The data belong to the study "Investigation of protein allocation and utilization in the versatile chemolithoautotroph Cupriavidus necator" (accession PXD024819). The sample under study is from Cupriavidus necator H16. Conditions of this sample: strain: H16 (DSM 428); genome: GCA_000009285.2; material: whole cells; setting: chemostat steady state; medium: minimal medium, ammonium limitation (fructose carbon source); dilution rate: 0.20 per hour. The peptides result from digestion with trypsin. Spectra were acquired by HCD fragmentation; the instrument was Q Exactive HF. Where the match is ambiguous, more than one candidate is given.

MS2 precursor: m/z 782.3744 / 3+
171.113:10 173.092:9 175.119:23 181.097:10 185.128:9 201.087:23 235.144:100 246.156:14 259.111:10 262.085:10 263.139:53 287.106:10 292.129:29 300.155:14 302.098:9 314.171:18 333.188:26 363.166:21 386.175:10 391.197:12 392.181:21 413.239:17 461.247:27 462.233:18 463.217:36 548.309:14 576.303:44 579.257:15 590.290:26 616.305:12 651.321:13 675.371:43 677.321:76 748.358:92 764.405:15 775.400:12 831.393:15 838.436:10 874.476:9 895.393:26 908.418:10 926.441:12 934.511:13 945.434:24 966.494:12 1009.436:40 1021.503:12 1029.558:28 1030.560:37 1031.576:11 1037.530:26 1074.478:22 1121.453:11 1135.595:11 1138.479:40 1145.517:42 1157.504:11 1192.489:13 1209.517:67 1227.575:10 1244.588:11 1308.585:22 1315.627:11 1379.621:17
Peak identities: 171.113 -> internal AV; 173.092 -> internal EA-CO; 175.119 -> y1; 185.128 -> internal AL; 201.087 -> internal EA; 235.144 -> a2; 246.156 -> y2; 262.085 -> internal NM(ox); 263.139 -> b2; 292.129 -> internal YQ; 300.155 -> internal VEA; 314.171 -> internal EAL; 333.188 -> y3; 363.166 -> internal YQA; 391.197 -> internal VYQ; 392.181 -> b3; 413.239 -> internal VEAL; 461.247 -> y4; 462.233 -> internal VYQA; 463.217 -> b4; 548.309 -> a5; 576.303 -> b5; 590.290 -> y5; 675.371 -> b6; 677.321 -> y6; 748.358 -> y7; 831.393 -> y8-CH4SO; 838.436 -> b7; 895.393 -> y8; 945.434 -> y9-CH4SO; 966.494 -> b8; 1009.436 -> y9; 1037.530 -> b9; 1074.478 -> y10-CH4SO; 1121.453 -> y10-NH3; 1138.479 -> y10; 1145.517 -> y11-CH4SO; 1192.489 -> y11-NH3; 1209.517 -> y11; 1244.588 -> y12-CH4SO; 1308.585 -> y12; 1315.627 -> y13-CH4SO; 1379.621 -> y13
Best match: YVEALVYQAVAENM(ox)ASEQSAR - 99%
Formula: C100H157N27O36S | Precursor error: +0.4 ppm | Intensity explained: 81% | Bonds covered: 19 of 20 | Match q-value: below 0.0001 | Organism: Cupriavidus necator | Order taken from the database: Y1-V2